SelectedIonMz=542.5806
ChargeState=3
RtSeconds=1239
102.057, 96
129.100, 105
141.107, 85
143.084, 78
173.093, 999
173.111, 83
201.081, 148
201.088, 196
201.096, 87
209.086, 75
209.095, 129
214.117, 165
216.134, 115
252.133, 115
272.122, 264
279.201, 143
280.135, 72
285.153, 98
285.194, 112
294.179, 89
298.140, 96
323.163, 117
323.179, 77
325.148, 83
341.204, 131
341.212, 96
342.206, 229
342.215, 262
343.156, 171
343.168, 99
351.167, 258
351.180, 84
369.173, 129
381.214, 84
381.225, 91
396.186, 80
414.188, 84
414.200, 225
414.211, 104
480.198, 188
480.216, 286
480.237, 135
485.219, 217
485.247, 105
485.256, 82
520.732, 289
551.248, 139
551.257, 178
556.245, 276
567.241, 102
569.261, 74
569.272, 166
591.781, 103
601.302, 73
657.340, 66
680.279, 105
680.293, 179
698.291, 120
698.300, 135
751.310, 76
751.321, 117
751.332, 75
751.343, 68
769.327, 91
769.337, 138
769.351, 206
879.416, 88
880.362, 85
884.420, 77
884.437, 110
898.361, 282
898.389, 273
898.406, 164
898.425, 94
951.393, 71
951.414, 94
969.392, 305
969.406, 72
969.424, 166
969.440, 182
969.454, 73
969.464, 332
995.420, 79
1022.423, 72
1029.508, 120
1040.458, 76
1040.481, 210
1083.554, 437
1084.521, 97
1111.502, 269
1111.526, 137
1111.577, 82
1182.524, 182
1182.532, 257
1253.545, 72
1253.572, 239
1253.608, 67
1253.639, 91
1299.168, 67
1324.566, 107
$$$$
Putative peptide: EPAAEAEAEAAAAAAEPG, very high
Mods: none
Molecular formula: C67H104N18O29
Calculated monoisotopic mass: 1624.7217 Da
Mass error: -1.0 ppm
Explained intensity: 29%
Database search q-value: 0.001
Species: Homo sapiens
Order not fixed by the main ion series: E1-A3, E5-A6, A15-E16, P17-G18
Assignments: 102.057 (a1) | 173.093 (y2) | 209.095 (b2-18) | 280.135 (b3-18) | 298.140 (b3) | 351.167 (b4-18) | 369.173 (b4) | 480.216 (b5-18) | 551.248 (b6-18) | 569.261 (b6) | 680.293 (b7-18) | 698.300 (b7) | 751.321 (b8-18) | 769.337 (b8) | 880.362 (b9-18) | 898.389 (b9) | 951.414 (b10-18) | 969.424 (b10) | 1022.423 (b11-18) | 1040.458 (b11) | 1111.502 (b12) | 1182.524 (b13) | 1253.572 (b14)

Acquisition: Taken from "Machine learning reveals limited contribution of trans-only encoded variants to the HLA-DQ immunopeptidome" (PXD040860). Sample species: Homo sapiens. Conditions of this sample: run type: fraction series; strain: IHW09090; material: HLA-homozygous B lymphoblastoid cells; medium: RPMI with 15% fetal bovine serum and sodium pyruvate; extract: HLA-DQ-bound peptides (SPVL3 antibody affinity eluate); fraction: RP-HPLC fraction 21. Was there a digestion step? No, the peptides were measured without protease treatment. The peptides were measured on TripleTOF 5600.